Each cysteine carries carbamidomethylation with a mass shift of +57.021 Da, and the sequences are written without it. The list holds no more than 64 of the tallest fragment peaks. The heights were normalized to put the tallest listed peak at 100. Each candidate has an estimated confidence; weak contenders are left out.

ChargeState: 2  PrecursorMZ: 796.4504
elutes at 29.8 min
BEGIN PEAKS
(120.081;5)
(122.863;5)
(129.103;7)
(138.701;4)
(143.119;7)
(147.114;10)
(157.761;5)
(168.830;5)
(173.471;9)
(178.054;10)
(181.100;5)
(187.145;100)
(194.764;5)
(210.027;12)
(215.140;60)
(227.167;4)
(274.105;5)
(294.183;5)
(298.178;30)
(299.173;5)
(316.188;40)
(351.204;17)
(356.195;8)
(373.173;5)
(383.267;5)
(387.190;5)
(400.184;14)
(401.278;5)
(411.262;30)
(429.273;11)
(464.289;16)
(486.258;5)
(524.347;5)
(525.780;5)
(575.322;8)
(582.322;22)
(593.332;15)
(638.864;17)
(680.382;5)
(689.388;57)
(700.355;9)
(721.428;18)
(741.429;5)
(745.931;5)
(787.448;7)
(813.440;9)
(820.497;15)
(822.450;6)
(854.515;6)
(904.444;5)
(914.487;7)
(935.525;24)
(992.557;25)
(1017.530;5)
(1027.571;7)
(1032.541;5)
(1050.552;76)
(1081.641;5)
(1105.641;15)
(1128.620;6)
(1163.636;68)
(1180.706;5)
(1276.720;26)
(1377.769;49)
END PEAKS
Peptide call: TITLLDDVKEIGFK
Confidence in the match: very high, 99%
Alternatives: n/a
PTMs: none
Formula: C73H122N16O23
Monoisotopic mass: 1590.8869 Da
Backbone bonds with an ion: 13 of 13
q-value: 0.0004
Protein: DNA-directed RNA polymerase subunit beta' (rpoC, Q1Q127)
Residues: 614-627
Annotation:
BEGIN PEAKS
(120.081;5) [immonium F]
(122.863;5) [?]
(129.103;7) [y1-H2O]
(138.701;4) [?]
(143.119;7) [?]
(147.114;10) [y1]
(157.761;5) [?]
(168.830;5) [?]
(173.471;9) [?]
(178.054;10) [?]
(181.100;5) [?]
(187.145;100) [a2]
(194.764;5) [?]
(210.027;12) [?]
(215.140;60) [b2]
(227.167;4) [?]
(274.105;5) [?]
(294.183;5) [y2]
(298.178;30) [b3-H2O]
(299.173;5) [?]
(316.188;40) [b3]
(351.204;17) [y3]
(356.195;8) [?]
(373.173;5) [?]
(383.267;5) [?]
(387.190;5) [?]
(400.184;14) [?]
(401.278;5) [a4]
(411.262;30) [b4-H2O]
(429.273;11) [b4]
(464.289;16) [y4]
(486.258;5) [?]
(524.347;5) [b5-H2O]
(525.780;5) [y9 2+]
(575.322;8) [y5-H2O]
(582.322;22) [y10 2+]
(593.332;15) [y5]
(638.864;17) [y11 2+]
(680.382;5) [y12-H2O 2+]
(689.388;57) [y12 2+]
(700.355;9) [?]
(721.428;18) [y6]
(741.429;5) [?]
(745.931;5) [y13 2+]
(787.448;7) [p-H2O 2+]
(813.440;9) [?]
(820.497;15) [y7]
(822.450;6) [?]
(854.515;6) [?]
(904.444;5) [?]
(914.487;7) [?]
(935.525;24) [y8]
(992.557;25) [?]
(1017.530;5) [?]
(1027.571;7) [?]
(1032.541;5) [y9-H2O]
(1050.552;76) [y9]
(1081.641;5) [?]
(1105.641;15) [?]
(1128.620;6) [b10]
(1163.636;68) [y10]
(1180.706;5) [?]
(1276.720;26) [y11]
(1377.769;49) [y12]
END PEAKS

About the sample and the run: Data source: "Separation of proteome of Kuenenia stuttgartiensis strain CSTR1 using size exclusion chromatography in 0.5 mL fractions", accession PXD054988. The sample was sourced from Candidatus Kuenenia stuttgartensis. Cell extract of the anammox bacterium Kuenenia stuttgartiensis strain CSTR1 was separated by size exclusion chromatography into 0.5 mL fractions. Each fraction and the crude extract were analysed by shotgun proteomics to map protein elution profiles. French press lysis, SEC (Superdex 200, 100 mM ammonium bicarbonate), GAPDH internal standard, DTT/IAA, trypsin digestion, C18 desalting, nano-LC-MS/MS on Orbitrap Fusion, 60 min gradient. Conditions of this sample: run type: fraction series; strain: CSTR1; material: cell extract; extract: size exclusion fraction F4 (0.5 mL); fraction: F4. The enzyme used for digestion was trypsin. Spectra were acquired by HCD fragmentation; the instrument was Orbitrap Fusion.